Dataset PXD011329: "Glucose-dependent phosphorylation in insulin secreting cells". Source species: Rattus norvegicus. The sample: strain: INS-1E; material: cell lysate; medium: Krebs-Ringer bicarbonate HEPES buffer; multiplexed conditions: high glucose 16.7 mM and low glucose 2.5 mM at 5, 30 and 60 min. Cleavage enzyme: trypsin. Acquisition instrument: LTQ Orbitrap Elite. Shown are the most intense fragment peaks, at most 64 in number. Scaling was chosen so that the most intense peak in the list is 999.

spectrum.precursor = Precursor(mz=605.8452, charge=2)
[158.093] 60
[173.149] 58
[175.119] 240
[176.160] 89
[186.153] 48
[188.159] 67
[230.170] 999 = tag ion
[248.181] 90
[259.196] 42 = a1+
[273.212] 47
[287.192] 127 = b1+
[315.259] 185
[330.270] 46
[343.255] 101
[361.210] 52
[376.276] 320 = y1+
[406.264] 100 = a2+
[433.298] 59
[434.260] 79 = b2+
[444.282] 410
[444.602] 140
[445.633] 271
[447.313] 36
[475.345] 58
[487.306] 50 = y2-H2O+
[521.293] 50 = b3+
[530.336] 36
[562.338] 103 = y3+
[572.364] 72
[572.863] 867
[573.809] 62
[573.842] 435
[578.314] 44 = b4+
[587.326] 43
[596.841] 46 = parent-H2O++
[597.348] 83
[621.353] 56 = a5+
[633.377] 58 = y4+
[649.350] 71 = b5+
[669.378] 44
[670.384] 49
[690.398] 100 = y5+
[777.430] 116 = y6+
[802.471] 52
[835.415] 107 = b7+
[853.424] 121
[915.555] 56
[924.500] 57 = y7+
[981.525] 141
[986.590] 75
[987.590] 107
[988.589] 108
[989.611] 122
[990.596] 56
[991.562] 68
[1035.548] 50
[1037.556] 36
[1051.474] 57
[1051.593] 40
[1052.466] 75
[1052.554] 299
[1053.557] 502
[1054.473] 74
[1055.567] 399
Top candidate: (tmt)-GFSGAGEK(tmt) (high, 99%)
PTMs: a TMT 6/10/11-plex tag on the N-terminus and a TMT 6/10/11-plex tag on K8
Monoisotopic mass: 1209.6759 Da
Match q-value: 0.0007
Protein match: E3 SUMO-protein ligase RanBP2 (Ranbp2, A0A8I5YC36)
Protein positions: 1846-1853
Protein's organism: Rattus norvegicus
Observed mass: 1209.676 Da